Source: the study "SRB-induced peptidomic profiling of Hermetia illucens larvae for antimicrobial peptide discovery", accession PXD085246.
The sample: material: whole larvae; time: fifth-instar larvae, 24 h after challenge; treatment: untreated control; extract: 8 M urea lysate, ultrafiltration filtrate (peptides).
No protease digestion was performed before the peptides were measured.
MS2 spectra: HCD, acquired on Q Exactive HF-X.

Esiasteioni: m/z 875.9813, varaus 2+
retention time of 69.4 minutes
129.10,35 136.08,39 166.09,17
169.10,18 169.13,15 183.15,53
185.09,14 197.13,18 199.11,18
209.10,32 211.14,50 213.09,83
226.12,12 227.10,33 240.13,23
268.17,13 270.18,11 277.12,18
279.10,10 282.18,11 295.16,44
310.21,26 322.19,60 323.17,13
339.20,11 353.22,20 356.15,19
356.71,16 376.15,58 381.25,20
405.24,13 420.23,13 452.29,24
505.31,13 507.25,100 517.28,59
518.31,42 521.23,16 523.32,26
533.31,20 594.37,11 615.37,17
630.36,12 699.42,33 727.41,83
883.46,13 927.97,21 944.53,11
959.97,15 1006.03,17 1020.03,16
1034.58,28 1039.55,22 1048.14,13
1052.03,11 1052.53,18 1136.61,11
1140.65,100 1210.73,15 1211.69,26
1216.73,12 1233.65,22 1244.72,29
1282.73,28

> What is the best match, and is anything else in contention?
AHLPVPPPPQPIPDYI (prob. 99%)

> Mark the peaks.
y4+ 507.25, b3+ 322.19, internal PPPPQ 517.28, internal PDY 376.15, y2+ 295.16, b5+ 518.31, Y immonium 136.08, b2+ 209.10, b12+ 1244.72, b10+ 1034.58, internal LPV 310.21, y11+ 1233.65, y9+ 1039.55, internal PPQPI 533.31, b6+ 615.37, internal PPPQ 420.23, internal PPQ 323.17, b8++ 405.24, internal PPPQPI 630.36, internal QPI 339.20, y10+ 1136.61